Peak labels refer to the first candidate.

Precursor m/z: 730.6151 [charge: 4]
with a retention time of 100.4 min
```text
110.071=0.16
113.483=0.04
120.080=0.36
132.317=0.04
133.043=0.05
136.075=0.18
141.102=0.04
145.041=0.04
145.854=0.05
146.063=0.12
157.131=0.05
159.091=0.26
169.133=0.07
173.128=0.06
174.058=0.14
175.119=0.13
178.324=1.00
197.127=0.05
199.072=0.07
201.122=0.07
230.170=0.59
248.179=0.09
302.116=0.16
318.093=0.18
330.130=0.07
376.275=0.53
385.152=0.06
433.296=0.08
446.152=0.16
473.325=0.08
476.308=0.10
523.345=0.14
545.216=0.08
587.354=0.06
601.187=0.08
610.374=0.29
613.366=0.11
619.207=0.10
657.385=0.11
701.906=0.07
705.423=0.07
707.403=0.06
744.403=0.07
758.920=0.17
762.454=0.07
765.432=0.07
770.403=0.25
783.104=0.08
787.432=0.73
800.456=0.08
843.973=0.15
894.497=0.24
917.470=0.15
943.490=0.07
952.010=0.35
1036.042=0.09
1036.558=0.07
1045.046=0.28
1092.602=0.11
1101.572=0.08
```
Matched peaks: 120.080 is F immonium, 133.043 is C(cam) immonium, 146.063 is a1, 159.091 is W immonium, 174.058 is b1, 230.170 is whole tag, 302.116 is b2, 318.093 is int. SDD, 330.130 is int. DDV, 376.275 is y1, 446.152 is int. QSDD, 523.345 is y2, 601.187 is b5-H2O, 610.374 is y3, 619.207 is b5, 657.385 is int. GNK(tmt)Q, 701.906 is y7²⁺, 758.920 is y8²⁺, 770.403 is y4, 787.432 is y9²⁺, 843.973 is y10²⁺, 894.497 is y11²⁺, 917.470 is y5, 943.490 is y12-NH3²⁺, 952.010 is y12²⁺, 1036.042 is y13-H2O²⁺, 1045.046 is y13²⁺, 1092.602 is y14-H2O²⁺
Candidate: (ac)-MQSDDVIWDTLGNK(tmt)QFC(cam)SFK(tmt)
Estimated probability: 99%
Alternative assignments: none
PTMs: acetylation on the N-terminus, a TMT 6/10/11-plex tag on K14, carbamidomethylation on C17 and a TMT 6/10/11-plex tag on K20
Chemical formula: C124[13C]8H201N29[15N]2O39S2
Precursor mass error: -1.2 ppm
Share of listed intensity explained: 64%
Protein's organism: Homo sapiens
Observed mass: 2918.431 Da
Order not shown by the fragments: S3-D5, V6-I7, K14-Q15

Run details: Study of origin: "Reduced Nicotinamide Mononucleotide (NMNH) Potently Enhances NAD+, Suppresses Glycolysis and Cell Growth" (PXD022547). Species of origin: Homo sapiens. The sample: material: cultured cells. Proteolytic enzyme: trypsin. Setup: Orbitrap Fusion Lumos, HCD.